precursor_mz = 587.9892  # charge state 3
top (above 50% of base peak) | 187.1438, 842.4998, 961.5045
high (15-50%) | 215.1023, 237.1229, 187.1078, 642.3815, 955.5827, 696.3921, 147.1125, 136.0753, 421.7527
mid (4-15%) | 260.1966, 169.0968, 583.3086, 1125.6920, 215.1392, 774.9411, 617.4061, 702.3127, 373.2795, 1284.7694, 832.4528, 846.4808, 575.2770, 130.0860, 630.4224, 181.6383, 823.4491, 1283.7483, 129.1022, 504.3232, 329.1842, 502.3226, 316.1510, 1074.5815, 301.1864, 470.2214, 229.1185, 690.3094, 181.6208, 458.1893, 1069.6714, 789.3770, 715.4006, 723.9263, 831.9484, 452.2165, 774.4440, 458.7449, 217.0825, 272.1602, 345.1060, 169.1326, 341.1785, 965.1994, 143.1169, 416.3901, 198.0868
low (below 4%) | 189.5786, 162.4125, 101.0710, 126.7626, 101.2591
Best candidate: VDTYGTGLIPDKEILK
Confidence: very high, 99%
Mods: none
Precursor error: -5.8 ppm
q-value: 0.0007
Neutral mass: 1760.946 Da
Annotation: 129.1022 = y1-H2O; 130.0860 = y1-NH3; 136.0753 = imm Y; 147.1125 = y1; 187.1078 = a2; 187.1438 = y3^2+; 215.1023 = b2; 217.0825 = internal-DT; 260.1966 = y2; 272.1602 = internal-TGL; 316.1510 = b3; 329.1842 = internal-GTGL; 373.2795 = y3; 421.7527 = y7^2+; 470.2214 = internal-PDKE; 502.3226 = y4; 583.3086 = internal-PDKEI; 630.4224 = y5; 642.3815 = y12^2+; 696.3921 = internal-PDKEIL; 715.4006 = y13-NH3^2+; 774.4440 = y14^2+; 789.3770 = b8-H2O; 823.4491 = y15-NH3^2+; 831.9484 = y15^2+; 832.4528 = y15^2+ iso1; 842.4998 = y7; 955.5827 = y8; 1125.6920 = y10; 1283.7483 = y12

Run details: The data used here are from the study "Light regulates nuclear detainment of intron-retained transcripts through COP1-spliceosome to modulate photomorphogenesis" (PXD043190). The sample comes from Arabidopsis thaliana. Sample details: genotype: DCS2 overexpression (YFP tag); treatment: immunoprecipitation bait DCS2 (YFP tag). The proteins underwent trypsin digestion. Setup: Orbitrap Fusion, HCD.